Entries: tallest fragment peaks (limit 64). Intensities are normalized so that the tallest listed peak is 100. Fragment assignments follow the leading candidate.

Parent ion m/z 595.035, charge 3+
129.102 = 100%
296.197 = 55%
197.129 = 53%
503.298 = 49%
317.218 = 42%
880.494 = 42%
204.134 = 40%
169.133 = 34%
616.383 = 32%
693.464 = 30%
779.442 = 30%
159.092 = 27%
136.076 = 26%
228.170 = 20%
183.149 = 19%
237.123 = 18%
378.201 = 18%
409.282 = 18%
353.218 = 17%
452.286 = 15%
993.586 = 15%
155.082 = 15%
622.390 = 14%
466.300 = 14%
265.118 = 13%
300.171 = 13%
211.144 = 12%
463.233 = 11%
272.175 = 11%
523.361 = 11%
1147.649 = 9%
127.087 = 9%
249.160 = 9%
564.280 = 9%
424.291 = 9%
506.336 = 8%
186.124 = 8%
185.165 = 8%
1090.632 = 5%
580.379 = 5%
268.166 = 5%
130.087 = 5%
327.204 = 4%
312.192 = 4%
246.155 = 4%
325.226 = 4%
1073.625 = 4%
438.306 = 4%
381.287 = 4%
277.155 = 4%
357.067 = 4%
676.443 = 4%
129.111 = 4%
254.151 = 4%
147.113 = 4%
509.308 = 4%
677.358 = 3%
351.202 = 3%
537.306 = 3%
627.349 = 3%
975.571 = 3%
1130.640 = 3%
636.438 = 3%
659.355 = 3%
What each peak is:
129.102,y1-H2O+
296.197,int(PVV)
197.129,int(PV)
503.298,y4+
317.218,y3+
880.494,y7+
204.134,y2+
169.133,int(PV-CO)
616.383,y5+
693.464,b7+
779.442,y6+
159.092,Imm-W
136.076,Imm-Y
228.170,b2+
237.123,int(TY-CO)
378.201,int(LTY)
409.282,int(PVVI)
993.586,y8+
155.082,int(GP)
466.300,int(PVVIG)
265.118,int(TY)
300.171,int(LW)
211.144,b2-NH3+
463.233,int(YLW)
272.175,int(LW-CO)
523.361,b5+
1147.649,y10+
127.087,int(GP-CO)
249.160,int(YL-CO)
564.280,int(TYLW)
424.291,b4+
506.336,b5-NH3+
186.124,y2-H2O+
1090.632,y9+
268.166,int(IGP)
130.087,y1-NH3+
312.192,int(PLT)
325.226,b3+
277.155,int(YL)
676.443,b7-NH3+
147.113,y1+
537.306,y9-NH3++
975.571,y8-H2O+
636.438,b6+
Match: VKPVVIGPLTYLWLGK
Certainty: firm
Modifications: none
Calculated monoisotopic mass: 1782.0808 Da
Share of listed intensity explained: 87%

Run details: Proteolytic enzyme: trypsin. Measurements were performed with Q Exactive as the instrument.